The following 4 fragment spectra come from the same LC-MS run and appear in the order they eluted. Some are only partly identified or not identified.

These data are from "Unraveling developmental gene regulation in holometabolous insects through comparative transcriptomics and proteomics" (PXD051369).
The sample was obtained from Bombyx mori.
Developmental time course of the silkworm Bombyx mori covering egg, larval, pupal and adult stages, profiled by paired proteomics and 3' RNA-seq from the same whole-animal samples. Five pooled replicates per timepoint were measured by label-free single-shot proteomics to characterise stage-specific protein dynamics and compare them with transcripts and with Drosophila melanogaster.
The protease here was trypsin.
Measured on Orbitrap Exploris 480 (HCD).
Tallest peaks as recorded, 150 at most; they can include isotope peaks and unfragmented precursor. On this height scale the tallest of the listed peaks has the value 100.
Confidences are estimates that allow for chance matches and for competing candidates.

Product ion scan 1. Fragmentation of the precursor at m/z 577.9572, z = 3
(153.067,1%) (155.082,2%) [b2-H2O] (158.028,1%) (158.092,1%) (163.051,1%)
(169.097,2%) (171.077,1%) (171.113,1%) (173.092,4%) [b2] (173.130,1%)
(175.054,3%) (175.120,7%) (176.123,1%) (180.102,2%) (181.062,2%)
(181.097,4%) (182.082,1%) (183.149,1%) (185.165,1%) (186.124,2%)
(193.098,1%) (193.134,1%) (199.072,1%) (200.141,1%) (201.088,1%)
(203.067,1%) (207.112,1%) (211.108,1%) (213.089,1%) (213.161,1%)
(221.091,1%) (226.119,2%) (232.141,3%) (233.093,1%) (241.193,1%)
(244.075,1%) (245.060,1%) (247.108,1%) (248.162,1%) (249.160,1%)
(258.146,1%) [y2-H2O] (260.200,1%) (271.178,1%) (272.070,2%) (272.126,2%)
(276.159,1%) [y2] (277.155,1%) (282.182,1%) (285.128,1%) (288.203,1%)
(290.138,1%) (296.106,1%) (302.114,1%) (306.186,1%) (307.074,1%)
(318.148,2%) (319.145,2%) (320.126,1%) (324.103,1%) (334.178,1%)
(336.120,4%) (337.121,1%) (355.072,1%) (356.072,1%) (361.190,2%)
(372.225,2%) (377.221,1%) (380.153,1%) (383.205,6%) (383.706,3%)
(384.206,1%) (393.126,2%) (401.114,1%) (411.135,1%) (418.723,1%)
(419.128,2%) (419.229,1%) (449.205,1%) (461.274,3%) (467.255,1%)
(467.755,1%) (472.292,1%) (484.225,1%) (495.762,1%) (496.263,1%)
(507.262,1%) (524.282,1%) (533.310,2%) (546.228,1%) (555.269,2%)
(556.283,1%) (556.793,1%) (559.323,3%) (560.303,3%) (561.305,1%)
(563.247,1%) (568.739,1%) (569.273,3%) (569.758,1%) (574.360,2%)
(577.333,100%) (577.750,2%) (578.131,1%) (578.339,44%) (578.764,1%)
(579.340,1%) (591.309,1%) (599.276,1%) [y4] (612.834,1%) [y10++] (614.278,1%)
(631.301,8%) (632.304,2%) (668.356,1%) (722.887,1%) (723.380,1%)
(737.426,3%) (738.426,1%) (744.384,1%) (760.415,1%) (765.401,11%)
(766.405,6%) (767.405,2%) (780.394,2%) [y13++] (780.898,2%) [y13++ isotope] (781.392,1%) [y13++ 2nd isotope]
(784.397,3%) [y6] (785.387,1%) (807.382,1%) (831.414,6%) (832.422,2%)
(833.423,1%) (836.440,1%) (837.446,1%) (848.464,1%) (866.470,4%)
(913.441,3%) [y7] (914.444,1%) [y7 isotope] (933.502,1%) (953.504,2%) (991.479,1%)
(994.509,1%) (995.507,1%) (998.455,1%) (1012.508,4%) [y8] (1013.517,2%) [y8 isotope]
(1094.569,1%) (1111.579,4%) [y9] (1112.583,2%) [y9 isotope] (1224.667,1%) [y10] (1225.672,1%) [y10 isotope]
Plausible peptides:
1) TADGYIVVEGKH[Carbamidomethyl]EEK 0.55
2) TADGYIVVEGKHE[Carbamidomethyl]EK 0.05
3) TADGYIVVEGK[Carbamidomethyl]HEEK 0.05
4) other 0.35

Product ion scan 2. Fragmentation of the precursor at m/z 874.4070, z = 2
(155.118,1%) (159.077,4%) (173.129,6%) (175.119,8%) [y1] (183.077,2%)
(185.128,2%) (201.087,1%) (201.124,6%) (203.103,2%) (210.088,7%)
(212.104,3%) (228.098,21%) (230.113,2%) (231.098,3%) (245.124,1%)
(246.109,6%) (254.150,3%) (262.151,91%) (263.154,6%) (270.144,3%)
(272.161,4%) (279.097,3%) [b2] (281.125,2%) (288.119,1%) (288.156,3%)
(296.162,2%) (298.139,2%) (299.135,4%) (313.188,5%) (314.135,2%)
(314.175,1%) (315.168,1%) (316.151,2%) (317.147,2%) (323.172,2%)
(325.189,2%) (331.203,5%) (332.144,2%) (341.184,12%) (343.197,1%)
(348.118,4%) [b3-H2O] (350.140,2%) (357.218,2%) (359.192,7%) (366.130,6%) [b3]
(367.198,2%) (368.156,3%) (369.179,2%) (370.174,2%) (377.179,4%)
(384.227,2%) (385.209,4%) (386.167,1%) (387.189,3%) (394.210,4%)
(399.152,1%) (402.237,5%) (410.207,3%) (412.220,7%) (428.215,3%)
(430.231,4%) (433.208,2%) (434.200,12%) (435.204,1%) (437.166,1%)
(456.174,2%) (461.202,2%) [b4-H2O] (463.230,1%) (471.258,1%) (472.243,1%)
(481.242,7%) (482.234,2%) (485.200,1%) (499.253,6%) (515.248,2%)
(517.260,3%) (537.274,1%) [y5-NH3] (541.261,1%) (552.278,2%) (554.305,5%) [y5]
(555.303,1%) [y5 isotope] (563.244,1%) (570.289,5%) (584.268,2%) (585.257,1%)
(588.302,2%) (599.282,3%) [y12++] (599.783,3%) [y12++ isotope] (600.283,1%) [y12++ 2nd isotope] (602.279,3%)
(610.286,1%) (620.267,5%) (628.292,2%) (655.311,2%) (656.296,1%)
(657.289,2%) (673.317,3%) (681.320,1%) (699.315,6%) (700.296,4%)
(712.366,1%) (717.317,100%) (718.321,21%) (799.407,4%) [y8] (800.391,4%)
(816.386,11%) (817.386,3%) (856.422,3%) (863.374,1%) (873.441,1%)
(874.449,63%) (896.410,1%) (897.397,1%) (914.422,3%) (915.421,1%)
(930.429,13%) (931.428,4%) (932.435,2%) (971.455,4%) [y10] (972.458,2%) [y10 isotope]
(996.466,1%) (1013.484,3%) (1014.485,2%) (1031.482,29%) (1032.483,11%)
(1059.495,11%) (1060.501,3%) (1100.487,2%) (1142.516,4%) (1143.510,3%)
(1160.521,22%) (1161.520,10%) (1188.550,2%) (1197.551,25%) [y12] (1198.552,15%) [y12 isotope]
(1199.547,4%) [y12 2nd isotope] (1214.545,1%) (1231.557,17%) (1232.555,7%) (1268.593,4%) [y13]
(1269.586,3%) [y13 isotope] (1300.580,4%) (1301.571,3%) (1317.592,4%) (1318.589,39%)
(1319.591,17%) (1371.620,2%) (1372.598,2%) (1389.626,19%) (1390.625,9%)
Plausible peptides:
1) YDSLAPEGDSGTPGPQR via the M+1 peak 0.90
Formula: C73H111N21O29
Theoretical neutral mass: 1745.7857 Da
Cleavages seen: 8 of 16
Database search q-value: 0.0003
Protein match: RNA-binding protein 8A (Y14, Q1HQB4)

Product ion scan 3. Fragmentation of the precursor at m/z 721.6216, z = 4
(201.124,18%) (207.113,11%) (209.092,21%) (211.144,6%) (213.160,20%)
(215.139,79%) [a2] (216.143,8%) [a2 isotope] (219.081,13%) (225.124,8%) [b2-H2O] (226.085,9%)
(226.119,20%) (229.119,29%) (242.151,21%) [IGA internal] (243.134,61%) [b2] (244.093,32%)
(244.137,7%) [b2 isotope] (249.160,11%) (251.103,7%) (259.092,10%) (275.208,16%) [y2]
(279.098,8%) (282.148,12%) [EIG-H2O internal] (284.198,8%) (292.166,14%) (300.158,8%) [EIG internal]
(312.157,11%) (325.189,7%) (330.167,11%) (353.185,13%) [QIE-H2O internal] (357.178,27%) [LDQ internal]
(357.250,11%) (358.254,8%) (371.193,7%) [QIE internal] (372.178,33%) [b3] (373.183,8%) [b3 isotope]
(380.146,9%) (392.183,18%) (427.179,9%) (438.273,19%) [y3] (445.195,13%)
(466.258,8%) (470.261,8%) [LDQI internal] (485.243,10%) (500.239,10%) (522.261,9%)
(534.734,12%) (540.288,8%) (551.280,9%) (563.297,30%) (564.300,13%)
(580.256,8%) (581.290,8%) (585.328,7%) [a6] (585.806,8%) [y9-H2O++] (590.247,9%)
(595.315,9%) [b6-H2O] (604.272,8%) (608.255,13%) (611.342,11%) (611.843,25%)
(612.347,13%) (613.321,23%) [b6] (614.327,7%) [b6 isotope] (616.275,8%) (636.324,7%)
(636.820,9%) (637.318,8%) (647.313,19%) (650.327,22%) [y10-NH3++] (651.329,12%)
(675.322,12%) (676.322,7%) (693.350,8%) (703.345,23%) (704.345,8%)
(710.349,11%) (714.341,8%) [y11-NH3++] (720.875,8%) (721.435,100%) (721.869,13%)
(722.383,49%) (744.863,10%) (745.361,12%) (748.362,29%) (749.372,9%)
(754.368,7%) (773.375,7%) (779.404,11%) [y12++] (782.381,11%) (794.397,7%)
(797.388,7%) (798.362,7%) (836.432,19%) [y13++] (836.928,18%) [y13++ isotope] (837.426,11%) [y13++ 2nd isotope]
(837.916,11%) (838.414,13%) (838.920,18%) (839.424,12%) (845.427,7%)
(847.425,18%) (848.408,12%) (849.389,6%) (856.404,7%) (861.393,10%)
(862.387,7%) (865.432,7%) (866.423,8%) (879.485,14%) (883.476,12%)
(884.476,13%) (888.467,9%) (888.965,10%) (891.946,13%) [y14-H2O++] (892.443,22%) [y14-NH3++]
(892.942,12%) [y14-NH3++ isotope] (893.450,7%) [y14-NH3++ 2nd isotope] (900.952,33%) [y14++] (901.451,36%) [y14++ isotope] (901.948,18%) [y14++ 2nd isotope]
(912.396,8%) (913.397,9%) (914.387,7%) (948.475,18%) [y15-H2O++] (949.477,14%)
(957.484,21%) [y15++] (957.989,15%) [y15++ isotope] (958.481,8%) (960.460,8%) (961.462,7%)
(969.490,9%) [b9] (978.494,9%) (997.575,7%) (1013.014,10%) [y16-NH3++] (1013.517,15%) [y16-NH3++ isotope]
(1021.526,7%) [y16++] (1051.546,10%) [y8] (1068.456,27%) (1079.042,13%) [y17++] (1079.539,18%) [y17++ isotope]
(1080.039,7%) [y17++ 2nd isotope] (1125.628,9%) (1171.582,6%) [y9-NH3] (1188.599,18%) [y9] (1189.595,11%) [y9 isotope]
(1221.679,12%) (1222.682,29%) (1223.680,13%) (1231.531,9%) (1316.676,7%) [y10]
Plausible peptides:
1) LEEIGALDQIENLQQHENEQIYKK via the M+1 peak 0.99
Formula: C125H200N34O44
Theoretical neutral mass: 2881.4458 Da
Cleavages seen: 14 of 23
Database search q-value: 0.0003
Protein match: Importin subunit alpha (101747136, A0A8R1WMV6)

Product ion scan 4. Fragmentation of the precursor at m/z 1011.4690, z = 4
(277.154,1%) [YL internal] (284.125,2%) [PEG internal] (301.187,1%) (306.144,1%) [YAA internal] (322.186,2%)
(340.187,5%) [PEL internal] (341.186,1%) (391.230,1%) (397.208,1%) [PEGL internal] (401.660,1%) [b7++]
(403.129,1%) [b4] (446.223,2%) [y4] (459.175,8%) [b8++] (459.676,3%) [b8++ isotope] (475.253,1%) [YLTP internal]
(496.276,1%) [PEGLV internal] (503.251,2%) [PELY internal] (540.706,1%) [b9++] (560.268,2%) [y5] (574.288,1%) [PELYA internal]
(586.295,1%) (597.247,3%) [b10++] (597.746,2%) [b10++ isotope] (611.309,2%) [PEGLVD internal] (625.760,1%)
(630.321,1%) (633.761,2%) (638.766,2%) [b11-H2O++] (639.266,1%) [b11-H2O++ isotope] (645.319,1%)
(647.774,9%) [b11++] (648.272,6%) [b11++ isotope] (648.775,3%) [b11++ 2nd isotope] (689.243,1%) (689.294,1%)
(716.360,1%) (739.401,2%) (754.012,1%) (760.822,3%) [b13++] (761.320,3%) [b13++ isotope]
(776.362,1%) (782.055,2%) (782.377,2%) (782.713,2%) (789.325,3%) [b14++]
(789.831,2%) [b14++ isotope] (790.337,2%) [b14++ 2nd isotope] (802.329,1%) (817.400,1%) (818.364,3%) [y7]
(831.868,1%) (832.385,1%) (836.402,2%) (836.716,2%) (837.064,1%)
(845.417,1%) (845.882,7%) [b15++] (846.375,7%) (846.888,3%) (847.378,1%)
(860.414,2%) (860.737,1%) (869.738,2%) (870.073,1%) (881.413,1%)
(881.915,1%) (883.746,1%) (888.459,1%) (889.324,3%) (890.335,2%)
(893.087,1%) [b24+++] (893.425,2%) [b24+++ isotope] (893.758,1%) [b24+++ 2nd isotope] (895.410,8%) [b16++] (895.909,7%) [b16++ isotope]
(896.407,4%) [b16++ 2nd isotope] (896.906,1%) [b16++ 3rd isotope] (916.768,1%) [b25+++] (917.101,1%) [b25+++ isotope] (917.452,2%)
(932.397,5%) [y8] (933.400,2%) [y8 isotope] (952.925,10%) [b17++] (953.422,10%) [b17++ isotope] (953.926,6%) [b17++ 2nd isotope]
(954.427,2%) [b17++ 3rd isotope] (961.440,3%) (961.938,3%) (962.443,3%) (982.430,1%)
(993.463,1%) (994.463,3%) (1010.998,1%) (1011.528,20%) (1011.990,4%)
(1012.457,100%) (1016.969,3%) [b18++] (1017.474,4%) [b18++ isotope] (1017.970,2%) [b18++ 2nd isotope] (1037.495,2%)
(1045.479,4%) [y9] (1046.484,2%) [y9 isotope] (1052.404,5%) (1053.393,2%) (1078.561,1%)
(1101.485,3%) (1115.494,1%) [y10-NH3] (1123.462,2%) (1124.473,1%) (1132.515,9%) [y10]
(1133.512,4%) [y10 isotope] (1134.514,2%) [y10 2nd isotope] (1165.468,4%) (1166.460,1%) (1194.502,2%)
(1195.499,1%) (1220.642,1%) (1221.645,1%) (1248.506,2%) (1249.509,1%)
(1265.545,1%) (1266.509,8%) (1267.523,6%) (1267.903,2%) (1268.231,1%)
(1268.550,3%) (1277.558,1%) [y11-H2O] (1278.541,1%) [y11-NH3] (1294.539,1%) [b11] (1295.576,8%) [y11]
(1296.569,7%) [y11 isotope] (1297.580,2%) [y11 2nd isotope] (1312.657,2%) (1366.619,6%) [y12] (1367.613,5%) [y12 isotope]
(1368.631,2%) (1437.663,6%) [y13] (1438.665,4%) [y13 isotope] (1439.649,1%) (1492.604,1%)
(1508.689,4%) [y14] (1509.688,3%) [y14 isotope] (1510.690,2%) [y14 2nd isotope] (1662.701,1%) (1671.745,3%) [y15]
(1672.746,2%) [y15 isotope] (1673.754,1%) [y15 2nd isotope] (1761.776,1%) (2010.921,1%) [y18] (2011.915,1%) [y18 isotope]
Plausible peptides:
1) M[Oxidation]S[Dehydrated]GEQRDDYLTPEGLVDKPELYAAAYSLNEENSDPK 0.35
2) M[Oxidation]SGEQRD[Dehydrated]DYLTPEGLVDKPELYAAAYSLNEENSDPK 0.25
3) M[Oxidation]SGE[Dehydrated]QRDDYLTPEGLVDKPELYAAAYSLNEENSDPK 0.25
4) M[Oxidation]SGEQRDD[Dehydrated]YLTPEGLVDKPELYAAAYSLNEENSDPK 0.05